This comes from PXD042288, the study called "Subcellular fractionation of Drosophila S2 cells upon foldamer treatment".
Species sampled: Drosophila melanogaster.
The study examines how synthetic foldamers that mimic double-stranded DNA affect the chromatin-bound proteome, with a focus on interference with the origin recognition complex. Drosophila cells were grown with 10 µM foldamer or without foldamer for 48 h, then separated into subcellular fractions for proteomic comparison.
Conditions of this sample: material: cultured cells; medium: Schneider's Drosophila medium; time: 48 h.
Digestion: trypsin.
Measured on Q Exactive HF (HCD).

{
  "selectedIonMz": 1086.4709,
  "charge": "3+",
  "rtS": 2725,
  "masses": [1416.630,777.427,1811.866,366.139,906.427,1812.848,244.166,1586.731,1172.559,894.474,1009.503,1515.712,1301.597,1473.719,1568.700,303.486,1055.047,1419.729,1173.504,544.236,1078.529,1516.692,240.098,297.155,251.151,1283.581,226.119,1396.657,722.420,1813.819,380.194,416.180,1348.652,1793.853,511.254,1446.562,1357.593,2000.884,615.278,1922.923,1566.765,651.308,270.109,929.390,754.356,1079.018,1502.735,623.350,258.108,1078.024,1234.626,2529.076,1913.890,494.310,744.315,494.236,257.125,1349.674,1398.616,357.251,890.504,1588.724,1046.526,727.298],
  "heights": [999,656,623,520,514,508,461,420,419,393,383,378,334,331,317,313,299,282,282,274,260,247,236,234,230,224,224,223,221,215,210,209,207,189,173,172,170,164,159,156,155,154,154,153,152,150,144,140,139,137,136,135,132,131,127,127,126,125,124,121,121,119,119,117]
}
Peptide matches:
#1 ASEQQAEDDQQDTPQAVDEYDGDVEHLPK, probability 0.99
Elemental formula: C134H201N37O58
Calculated mass: 3256.3916 Da
Precursor error: -0.2 ppm
Share of listed intensity explained: 57%
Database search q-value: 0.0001
Species: Drosophila melanogaster
Precursor neutral mass: 3256.391 Da
Assignments:
226.119,internal PQ
240.098,internal EQ-H2O
244.166,y2
251.151,internal HL
257.125,internal QQ
258.108,internal EQ
270.109,b3-H2O
297.155,internal PQA
357.251,y3
380.194,internal EHL
416.180,b4
494.310,y4
511.254,internal PQAVD
544.236,b5
615.278,b6
623.350,y5
651.308,y11++
722.420,y6
727.298,b7-NH3
744.315,b7
894.474,y8
906.427,y16++
1009.503,y9
1172.559,y10
1283.581,y11-H2O
1301.597,y11
1357.593,y24++
1398.616,y12-H2O
1416.630,y12
1446.562,b13
1515.712,y13
1586.731,y14
1793.853,y16-H2O
1811.866,y16